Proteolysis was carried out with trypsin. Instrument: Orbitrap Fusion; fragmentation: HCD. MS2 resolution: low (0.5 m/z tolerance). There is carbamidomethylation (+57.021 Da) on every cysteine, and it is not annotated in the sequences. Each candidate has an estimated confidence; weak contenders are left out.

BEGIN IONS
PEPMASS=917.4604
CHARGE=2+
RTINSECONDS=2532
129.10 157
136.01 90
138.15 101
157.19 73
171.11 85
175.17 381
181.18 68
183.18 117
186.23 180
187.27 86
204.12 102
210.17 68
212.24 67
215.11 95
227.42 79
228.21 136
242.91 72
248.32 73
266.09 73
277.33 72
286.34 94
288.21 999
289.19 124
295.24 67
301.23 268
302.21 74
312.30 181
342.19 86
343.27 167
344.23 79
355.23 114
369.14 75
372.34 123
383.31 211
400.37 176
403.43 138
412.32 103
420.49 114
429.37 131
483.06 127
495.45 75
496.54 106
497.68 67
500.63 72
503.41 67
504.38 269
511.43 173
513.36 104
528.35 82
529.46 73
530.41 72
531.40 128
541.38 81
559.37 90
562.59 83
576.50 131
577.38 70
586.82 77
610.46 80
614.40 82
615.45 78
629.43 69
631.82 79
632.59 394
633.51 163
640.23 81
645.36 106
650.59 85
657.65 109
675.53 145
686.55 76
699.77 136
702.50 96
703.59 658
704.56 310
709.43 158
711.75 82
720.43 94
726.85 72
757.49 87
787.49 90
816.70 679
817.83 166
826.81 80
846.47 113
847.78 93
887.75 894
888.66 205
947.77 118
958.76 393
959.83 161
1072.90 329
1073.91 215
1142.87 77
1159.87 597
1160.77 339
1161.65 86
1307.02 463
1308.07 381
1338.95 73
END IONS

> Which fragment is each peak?
m/z 175.17: y1
m/z 228.21: b3
m/z 288.21: y2
m/z 343.27: b4
m/z 372.34: a5
m/z 400.37: b5
m/z 403.43: y3
m/z 504.38: y4
m/z 511.43: b6-NH3
m/z 632.59: y5
m/z 633.51: y5 M+1
m/z 675.53: b7
m/z 686.55: y6-NH3
m/z 703.59: y6
m/z 704.56: y6 M+1
m/z 816.70: y7
m/z 817.83: y7 M+1
m/z 887.75: y8
m/z 888.66: y8 M+1
m/z 947.77: b10
m/z 958.76: y9
m/z 959.83: y9 M+1
m/z 1072.90: y10
m/z 1073.91: y10 M+1
m/z 1142.87: y11-NH3
m/z 1159.87: y11
m/z 1160.77: y11 M+1
m/z 1307.02: y12
m/z 1308.07: y12 M+1

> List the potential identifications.
GAVDGQFSNAALAQTDIR 0.99

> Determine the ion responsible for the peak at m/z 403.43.
m/z 403.43, ion y3, the last 3 residues (DIR), charge 1+.